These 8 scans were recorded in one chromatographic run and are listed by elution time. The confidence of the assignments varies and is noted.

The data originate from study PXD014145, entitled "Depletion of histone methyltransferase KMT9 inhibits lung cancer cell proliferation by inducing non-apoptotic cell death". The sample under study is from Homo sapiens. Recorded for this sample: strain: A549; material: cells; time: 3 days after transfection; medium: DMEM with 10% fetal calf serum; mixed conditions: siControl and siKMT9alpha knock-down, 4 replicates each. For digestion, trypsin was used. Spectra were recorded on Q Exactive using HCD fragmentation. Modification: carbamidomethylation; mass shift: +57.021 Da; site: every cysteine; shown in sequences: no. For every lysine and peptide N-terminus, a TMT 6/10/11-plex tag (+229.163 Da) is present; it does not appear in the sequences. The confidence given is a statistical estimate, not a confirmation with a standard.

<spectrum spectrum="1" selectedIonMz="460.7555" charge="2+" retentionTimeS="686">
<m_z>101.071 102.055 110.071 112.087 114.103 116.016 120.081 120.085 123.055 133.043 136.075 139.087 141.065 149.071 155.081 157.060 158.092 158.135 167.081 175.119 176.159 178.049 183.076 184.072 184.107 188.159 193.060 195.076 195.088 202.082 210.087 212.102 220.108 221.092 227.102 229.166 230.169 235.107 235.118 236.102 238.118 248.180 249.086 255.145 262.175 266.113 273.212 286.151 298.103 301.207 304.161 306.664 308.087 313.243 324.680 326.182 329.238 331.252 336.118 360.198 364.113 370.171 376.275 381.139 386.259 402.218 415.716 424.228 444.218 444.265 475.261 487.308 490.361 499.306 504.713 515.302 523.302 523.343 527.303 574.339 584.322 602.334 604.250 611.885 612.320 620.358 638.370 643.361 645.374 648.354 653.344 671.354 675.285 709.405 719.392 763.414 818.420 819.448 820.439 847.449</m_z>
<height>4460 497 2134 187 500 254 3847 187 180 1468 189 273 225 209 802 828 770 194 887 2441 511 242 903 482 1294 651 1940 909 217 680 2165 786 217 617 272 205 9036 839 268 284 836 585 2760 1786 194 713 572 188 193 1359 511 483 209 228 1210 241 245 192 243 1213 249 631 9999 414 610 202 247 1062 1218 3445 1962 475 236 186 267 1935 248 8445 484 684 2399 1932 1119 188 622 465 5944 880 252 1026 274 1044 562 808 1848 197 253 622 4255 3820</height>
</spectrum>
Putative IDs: unknown

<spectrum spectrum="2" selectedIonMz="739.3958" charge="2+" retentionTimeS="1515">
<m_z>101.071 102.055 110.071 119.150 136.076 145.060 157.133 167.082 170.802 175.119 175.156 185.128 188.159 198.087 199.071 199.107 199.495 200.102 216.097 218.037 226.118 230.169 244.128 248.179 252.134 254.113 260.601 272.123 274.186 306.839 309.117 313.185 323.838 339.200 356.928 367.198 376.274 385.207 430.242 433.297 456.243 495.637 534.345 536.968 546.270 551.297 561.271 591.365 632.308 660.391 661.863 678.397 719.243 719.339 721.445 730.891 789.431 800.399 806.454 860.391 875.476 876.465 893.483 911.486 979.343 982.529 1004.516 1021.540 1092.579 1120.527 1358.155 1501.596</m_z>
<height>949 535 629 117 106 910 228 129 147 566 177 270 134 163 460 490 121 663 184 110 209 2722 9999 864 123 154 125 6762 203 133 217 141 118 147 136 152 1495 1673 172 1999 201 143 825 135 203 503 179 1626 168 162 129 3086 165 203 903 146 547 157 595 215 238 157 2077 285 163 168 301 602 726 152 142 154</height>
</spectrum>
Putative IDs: none found

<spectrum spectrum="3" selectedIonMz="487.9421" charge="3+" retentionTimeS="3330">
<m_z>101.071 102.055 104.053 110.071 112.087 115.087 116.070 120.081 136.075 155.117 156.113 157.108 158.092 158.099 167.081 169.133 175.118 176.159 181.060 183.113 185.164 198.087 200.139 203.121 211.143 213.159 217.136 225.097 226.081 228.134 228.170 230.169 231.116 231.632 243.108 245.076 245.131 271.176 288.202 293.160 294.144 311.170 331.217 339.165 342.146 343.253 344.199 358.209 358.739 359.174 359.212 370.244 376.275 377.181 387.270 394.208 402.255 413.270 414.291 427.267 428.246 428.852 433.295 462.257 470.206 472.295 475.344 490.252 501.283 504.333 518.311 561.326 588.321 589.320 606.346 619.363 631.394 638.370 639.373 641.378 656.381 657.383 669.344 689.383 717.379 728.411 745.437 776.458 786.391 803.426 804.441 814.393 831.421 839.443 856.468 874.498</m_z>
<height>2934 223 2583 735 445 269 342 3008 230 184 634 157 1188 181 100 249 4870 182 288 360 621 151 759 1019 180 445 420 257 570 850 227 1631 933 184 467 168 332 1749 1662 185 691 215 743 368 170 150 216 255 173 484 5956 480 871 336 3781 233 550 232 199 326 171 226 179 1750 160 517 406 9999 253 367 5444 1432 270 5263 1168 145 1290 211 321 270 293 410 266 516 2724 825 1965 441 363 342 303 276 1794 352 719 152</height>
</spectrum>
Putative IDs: {"EMVQNLMVLR": "high"}
Modified residues: only the fixed ones
Mass error: -0.1 ppm
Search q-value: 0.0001
Peak identities:
101.071,imm Q
102.055,imm E
104.053,imm M
112.087,imm R-NH3
157.108,y1-H2O
158.092,y1-NH3
175.118,y1
185.164,int. VL-CO
200.139,int. VQ-CO
203.121,int. MV-CO
213.159,int. VL
217.136,int. LM-CO
228.134,int. VQ
230.169,tag ion
231.116,int. MV
243.108,int. QN
245.131,int. LM
271.176,y2-NH3
288.202,y2
331.217,a1
344.199,int. LMV
359.174,int. MVQ
359.212,b1
370.244,y3-NH3
387.270,y3
462.257,a2
490.252,b2
501.283,y4-NH3
518.311,y4
561.326,a3
589.320,b3
631.394,y5
689.383,a4
717.379,b4
728.411,y6-NH3
745.437,y6
803.426,a5
814.393,b5-NH3
831.421,b5
856.468,y7-NH3

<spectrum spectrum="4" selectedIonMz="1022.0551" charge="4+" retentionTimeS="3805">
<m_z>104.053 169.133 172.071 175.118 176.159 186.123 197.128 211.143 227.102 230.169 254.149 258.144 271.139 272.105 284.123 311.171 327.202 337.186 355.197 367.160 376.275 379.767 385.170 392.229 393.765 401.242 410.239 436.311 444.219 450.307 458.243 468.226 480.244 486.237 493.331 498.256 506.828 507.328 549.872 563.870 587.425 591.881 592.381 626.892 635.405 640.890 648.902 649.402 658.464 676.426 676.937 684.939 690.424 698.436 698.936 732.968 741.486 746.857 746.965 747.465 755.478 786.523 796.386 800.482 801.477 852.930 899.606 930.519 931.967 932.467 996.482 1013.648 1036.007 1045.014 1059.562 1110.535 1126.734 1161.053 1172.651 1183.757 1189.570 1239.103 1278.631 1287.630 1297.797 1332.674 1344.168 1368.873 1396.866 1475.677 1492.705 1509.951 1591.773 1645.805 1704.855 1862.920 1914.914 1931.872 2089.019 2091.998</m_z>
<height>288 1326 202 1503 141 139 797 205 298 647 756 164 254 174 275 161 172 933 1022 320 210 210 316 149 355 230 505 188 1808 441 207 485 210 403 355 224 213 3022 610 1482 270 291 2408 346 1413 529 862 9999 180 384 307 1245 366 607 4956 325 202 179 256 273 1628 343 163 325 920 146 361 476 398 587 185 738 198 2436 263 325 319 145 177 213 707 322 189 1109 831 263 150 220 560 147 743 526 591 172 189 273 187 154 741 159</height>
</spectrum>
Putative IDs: unknown

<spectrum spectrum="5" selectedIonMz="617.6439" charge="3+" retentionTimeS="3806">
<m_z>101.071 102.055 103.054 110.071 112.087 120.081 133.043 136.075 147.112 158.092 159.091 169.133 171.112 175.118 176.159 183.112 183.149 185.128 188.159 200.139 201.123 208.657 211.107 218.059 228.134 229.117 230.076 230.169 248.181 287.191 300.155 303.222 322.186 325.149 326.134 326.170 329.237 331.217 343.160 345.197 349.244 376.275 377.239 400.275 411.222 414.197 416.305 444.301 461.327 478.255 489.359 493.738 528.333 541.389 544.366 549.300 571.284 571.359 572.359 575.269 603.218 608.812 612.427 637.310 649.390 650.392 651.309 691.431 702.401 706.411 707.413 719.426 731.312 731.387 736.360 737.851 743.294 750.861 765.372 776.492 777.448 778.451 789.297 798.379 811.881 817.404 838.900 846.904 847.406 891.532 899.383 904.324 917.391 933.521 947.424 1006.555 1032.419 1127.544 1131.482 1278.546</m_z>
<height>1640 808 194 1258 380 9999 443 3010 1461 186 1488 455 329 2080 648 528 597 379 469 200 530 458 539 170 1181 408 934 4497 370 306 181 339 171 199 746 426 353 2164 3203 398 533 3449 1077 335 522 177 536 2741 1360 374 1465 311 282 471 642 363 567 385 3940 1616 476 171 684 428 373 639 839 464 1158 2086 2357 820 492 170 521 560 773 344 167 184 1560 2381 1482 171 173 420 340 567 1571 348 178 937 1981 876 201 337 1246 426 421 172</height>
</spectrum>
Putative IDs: no confident match

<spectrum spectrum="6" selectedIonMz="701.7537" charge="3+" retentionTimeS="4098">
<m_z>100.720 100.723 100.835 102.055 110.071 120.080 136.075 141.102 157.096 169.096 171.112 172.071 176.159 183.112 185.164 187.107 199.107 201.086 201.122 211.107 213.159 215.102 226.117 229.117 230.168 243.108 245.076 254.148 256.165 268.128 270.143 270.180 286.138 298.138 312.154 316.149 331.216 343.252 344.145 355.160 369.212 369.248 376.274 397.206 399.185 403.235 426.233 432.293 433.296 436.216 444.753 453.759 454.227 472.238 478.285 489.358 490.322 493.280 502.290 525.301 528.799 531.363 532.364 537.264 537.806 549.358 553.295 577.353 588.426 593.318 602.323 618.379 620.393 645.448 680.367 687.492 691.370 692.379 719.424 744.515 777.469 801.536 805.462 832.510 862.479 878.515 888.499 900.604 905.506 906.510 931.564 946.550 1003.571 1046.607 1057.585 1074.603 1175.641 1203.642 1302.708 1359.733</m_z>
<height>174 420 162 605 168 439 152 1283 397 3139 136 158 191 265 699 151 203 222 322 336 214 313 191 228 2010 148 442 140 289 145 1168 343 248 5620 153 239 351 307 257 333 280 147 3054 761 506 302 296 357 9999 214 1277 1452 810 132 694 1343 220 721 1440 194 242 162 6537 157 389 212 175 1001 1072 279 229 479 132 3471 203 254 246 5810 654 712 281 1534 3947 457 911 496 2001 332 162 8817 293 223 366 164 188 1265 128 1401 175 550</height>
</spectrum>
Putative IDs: no reliable match

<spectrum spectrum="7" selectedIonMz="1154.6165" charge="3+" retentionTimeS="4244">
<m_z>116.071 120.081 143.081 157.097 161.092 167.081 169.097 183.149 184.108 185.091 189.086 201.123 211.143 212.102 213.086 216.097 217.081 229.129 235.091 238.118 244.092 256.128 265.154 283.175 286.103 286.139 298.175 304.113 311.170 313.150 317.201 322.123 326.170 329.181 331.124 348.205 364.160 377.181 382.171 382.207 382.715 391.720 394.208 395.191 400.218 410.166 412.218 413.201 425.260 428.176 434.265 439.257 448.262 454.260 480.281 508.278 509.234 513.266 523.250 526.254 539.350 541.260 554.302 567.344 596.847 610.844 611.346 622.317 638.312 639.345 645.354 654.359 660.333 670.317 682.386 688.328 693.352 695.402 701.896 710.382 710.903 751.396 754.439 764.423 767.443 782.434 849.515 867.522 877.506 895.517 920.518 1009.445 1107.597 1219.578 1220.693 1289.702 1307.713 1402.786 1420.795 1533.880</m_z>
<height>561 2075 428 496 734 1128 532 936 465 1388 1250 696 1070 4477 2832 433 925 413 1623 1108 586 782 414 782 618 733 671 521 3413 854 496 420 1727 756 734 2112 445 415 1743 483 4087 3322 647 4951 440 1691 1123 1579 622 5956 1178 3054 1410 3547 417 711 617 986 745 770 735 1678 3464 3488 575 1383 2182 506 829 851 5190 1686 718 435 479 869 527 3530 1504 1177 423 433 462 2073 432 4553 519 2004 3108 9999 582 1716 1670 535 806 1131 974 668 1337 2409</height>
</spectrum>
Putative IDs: {"SHIQSLPDLSLLPNVTGGLAPLPSAGDLFSTD": "fairly high"}
Modified residues: only the fixed ones
Mass error: -0.5 ppm
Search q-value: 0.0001
Peak identities:
120.081,imm F
157.097,int. PS-CO
161.092,int. ST-CO
167.081,int. PS-H2O
169.097,int. AP
183.149,int. LP-CO
184.108,int. PN-CO
185.091,int. PS
189.086,int. ST
201.123,int. SL
211.143,int. LP
212.102,int. PN
213.086,int. PD
216.097,int. QS
217.081,y2-H2O
235.091,y2
238.118,int. PSA-H2O
244.092,int. AGD
256.128,int. PSA
286.139,int. GDL
298.175,int. SLP
304.113,y3-H2O
311.170,int. PNV
313.150,int. PSAG
317.201,b1
322.123,y3
326.170,int. LPD
329.181,int. IQS
331.124,int. SAGD
348.205,b4²⁺
382.715,b5-H2O²⁺
391.720,b5²⁺
412.218,int. PNVT
413.201,int. SLPD
428.176,int. PSAGD
439.257,b6-H2O²⁺
448.262,b6²⁺
454.260,b2
539.350,a3
541.260,int. PSAGDL
554.302,b8²⁺
567.344,b3
610.844,b9²⁺
645.354,b10-H2O²⁺
654.359,b10²⁺
695.402,b4
701.896,b11-H2O²⁺
710.903,b11²⁺
754.439,a5
764.423,b5-H2O
767.443,b12²⁺
782.434,b5
867.522,a6
877.506,b6-H2O
895.517,b6
1009.445,y10
1107.597,b8
1219.578,y12
1289.702,b10-H2O
1307.713,b10
1402.786,b11-H2O
1420.795,b11
1533.880,b12

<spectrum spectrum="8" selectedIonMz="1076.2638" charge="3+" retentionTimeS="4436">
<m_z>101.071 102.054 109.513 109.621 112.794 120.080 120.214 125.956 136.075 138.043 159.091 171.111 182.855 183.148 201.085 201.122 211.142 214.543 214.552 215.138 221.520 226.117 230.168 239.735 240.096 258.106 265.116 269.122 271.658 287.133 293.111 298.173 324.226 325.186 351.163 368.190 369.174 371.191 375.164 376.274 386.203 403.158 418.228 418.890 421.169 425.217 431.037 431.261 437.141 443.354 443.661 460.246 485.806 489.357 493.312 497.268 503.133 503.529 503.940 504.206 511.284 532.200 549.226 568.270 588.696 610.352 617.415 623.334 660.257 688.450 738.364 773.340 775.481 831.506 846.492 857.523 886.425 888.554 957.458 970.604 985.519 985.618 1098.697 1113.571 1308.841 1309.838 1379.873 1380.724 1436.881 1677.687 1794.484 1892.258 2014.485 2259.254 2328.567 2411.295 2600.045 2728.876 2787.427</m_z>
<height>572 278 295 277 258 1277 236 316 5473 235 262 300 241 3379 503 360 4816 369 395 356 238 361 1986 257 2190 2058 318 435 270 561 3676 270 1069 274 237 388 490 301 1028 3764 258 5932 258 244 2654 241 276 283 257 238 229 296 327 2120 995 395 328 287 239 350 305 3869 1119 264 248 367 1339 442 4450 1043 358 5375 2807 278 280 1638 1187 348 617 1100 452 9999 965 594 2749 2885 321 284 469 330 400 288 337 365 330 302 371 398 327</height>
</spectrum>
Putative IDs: unknown